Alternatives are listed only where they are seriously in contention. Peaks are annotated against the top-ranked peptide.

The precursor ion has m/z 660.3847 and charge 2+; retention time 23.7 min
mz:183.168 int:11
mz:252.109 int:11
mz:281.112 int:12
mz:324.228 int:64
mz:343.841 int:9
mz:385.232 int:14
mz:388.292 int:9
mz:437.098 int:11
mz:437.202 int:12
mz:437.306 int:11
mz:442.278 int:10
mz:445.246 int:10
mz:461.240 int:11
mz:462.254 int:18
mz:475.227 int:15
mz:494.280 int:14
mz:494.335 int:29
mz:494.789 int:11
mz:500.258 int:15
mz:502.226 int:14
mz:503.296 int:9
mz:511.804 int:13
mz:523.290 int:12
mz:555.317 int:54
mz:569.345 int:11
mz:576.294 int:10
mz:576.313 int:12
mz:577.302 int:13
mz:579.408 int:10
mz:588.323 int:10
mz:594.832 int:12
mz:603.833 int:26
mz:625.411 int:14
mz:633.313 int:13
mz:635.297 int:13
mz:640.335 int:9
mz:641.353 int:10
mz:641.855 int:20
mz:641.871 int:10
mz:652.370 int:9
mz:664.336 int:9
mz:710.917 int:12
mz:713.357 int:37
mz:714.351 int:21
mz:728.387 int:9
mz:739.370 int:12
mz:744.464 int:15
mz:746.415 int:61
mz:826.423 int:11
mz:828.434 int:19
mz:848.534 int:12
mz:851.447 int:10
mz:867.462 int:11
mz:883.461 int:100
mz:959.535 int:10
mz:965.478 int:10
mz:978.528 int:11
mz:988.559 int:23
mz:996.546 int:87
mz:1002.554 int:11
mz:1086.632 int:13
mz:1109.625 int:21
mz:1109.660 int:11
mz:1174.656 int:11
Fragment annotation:
252.109: HN internal
324.228: b3
437.306: b4
462.254: y4
494.280: b9²⁺
494.335: b5
555.317: y10²⁺
576.294: y5
713.357: y6
744.464: b7
883.461: y8
978.528: y9-H2O
996.546: y9
1086.632: b10
1109.625: y10
Leading candidate: (+26.02)-LAILGIHNEVSK
Chance of being right: 0.85
Monoisotopic mass: 1318.7609 Da | Precursor error: -4.6 ppm | Share of listed intensity explained: 43% | Bonds covered: 9 of 11 | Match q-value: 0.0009 | Source protein: Alpha-actinin-1 (ACTN1, P12814) | Position in protein: 566-577 | Organism: Homo sapiens | Measured neutral mass: 1318.755 Da | Residues the ladder does not order: L1-A2, S11-K12

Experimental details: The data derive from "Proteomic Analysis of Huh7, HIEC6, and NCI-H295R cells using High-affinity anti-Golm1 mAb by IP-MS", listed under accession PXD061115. Sample origin: Homo sapiens. Sample details: strain: HIEC-6; treatment: control IgG pull-down; extract: immunoprecipitation. Enzyme used for proteolysis: trypsin. Which instrument? Bruker Daltonics timsTOF series.